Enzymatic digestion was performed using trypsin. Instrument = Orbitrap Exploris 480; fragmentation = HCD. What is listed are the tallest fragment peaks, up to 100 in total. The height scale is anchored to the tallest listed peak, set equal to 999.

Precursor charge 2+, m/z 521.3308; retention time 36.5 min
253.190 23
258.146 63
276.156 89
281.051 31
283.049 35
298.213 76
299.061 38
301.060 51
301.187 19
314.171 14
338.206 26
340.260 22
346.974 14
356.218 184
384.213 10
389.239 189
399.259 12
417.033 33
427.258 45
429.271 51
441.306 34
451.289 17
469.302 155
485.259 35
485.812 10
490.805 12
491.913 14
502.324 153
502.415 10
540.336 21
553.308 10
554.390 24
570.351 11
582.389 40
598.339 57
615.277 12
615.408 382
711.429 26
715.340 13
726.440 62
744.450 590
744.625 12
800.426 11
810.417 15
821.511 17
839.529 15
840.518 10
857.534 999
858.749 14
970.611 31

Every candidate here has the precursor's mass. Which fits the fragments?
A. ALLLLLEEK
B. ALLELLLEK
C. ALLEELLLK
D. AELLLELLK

Answer: B
Matched b and y ions by option: 7 for A, 12 for B, 8 for C and 7 for D.

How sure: almost certain, 99%
Fragment matches: 258.146 y2-H2O, 276.156 y2, 298.213 b3, 338.206 LLE-H2O internal, 340.260 LLL internal, 356.218 LLE internal, 389.239 y3, 399.259 a4, 427.258 b4, 429.271 y7²⁺, 469.302 LLEL internal, 485.812 y8²⁺, 502.324 y4, 540.336 b5, 615.408 y5, 726.440 y6-H2O, 744.450 y6, 839.529 y7-H2O, 857.534 y7, 970.611 y8